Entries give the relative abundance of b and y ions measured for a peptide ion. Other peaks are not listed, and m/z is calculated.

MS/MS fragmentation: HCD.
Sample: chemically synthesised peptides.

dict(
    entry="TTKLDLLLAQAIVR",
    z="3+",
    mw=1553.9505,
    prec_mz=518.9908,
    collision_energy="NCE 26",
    ms2=[(175.119, 14, "y1+"), (203.103, 3, "b2+"), (274.187, 16, "y2+"), (293.687, 17, "y5++"), (329.206, 25, "y6++"), (331.198, 4, "b3+"), (336.700, 5, "b6++"), (385.748, 22, "y7++"), (387.271, 46, "y3+"), (393.242, 23, "b7++"), (442.290, 2, "y8++"), (444.282, 3, "b4+"), (449.784, 39, "b8++"), (458.309, 95, "y4+"), (485.303, 18, "b9++"), (549.332, 7, "b10++"), (559.309, 5, "b5+"), (584.850, 7, "b11++"), (586.367, 100, "y5+"), (641.392, 3, "b12++"), (657.404, 97, "y6+"), (672.393, 48, "b6+"), (676.935, 2, "y12++"), (770.488, 34, "y7+"), (785.477, 85, "b7+"), (898.561, 21, "b8+"), (969.598, 7, "b9+"), (1168.694, 1, "b11+")]
)

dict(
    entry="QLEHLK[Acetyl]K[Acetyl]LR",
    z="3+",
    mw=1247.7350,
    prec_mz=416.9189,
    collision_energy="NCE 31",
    ms2=[(175.119, 34, "y1+"), (229.658, 1, "y3++"), (288.203, 42, "y2+"), (314.711, 6, "y4++"), (371.253, 12, "y5++"), (439.782, 54, "y6++"), (458.309, 84, "y3+"), (504.303, 17, "y7++"), (560.846, 7, "y8++"), (621.336, 16, "b5+"), (628.414, 100, "y4+"), (741.498, 79, "y5+"), (791.441, 11, "b6+"), (878.557, 6, "y6+")]
)

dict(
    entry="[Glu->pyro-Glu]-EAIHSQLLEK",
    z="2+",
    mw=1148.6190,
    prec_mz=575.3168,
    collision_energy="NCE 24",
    ms2=[(147.113, 38, "y1+"), (276.155, 36, "y2+"), (381.201, 3, "b7++"), (389.239, 22, "y3+"), (427.740, 100, "y7++"), (433.219, 62, "b4+"), (437.743, 4, "b8++"), (484.282, 24, "y8++"), (502.324, 10, "y4+"), (520.251, 12, "b5+"), (630.382, 11, "y5+"), (648.310, 14, "b6+"), (717.414, 81, "y6+"), (761.394, 40, "b7+"), (854.473, 17, "y7+"), (874.478, 49, "b8+"), (1003.521, 54, "b9+")]
)

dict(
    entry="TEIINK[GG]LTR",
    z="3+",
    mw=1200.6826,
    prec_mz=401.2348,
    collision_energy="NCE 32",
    ms2=[(175.119, 31, "y1+"), (231.098, 100, "b2+"), (276.167, 86, "y2+"), (316.198, 9, "y4++"), (344.182, 24, "b3+"), (373.219, 8, "y5++"), (389.251, 97, "y3+"), (407.227, 1, "b6++"), (429.761, 8, "y6++"), (457.266, 4, "b4+"), (486.303, 1, "y7++"), (571.309, 2, "b5+"), (631.389, 37, "y4+"), (745.432, 76, "y5+"), (813.446, 1, "b6+"), (858.516, 29, "y6+")]
)